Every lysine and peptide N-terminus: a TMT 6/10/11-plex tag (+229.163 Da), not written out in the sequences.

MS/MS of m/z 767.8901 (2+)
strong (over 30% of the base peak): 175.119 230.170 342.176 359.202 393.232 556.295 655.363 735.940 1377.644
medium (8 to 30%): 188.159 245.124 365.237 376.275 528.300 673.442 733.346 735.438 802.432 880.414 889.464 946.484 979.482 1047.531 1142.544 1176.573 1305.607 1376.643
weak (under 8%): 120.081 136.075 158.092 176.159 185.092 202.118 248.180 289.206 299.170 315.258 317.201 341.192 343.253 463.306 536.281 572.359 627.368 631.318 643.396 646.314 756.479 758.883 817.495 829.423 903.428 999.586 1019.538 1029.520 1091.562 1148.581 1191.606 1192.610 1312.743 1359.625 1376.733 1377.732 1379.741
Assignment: YYVFSGTEPSR
ID confidence: very high
PTMs: only the fixed ones; Molecular formula: C68[13C]4H104N15[15N]O21; Explained intensity: 67%; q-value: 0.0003
Fragment assignments: 120.081 imm F, 136.075 imm Y, 158.092 y_1-NH3, 175.119 y_1, 185.092 int(PS), 230.170 whole tag, 245.124 y_2-NH3, 341.192 y_3-H2O, 342.176 y_3-NH3, 359.202 y_3, 365.237 a_1, 393.232 b_1, 528.300 a_2, 556.295 b_2, 627.368 a_3, 646.314 y_6, 655.363 b_3, 733.346 y_7, 758.883 parent-H2O^2, 802.432 b_4, 880.414 y_8, 889.464 b_5, 946.484 b_6, 979.482 y_9, 1019.538 a_7, 1029.520 b_7-H2O, 1047.531 b_7, 1142.544 y_10, 1148.581 a_8, 1176.573 b_8

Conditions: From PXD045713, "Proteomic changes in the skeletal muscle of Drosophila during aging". The sample under study is from Drosophila melanogaster. Recorded for this sample: run type: fraction series; strain: w1118; material: thorax (skeletal muscle), male; mixed conditions: age 1 week and 8 weeks; fraction: 3. Digestion of the proteins employed trypsin. Acquisition details: instrument Orbitrap Fusion, fragmentation HCD.